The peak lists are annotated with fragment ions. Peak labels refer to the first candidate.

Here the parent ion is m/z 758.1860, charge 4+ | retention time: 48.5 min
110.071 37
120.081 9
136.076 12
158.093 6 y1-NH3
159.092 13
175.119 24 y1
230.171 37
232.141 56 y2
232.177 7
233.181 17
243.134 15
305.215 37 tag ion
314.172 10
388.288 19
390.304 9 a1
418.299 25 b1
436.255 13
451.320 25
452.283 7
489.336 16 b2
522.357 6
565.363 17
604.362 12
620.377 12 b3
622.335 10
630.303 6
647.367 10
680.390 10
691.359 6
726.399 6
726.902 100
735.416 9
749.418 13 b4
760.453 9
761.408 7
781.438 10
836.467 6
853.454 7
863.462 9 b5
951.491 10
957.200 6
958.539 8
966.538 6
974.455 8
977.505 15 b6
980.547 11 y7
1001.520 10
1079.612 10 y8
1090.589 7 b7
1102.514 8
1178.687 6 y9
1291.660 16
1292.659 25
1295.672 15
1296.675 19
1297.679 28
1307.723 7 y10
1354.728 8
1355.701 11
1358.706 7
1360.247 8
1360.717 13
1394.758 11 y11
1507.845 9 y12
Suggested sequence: [TMTpro]-LAMENNIK[TMTpro]LSEVVGSGK[TMTpro]DGR
Certainty: high
Calculated mass: 3028.7161 Da
Precursor error: -0.4 ppm
Share of listed intensity explained: 30%
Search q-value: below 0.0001
Observed mass: 3028.715 Da

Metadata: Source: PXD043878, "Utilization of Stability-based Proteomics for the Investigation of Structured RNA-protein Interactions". The sample material stems from Homo sapiens. The proteins had been digested by trypsin. Instrument = Orbitrap Exploris 480; fragmentation = HCD.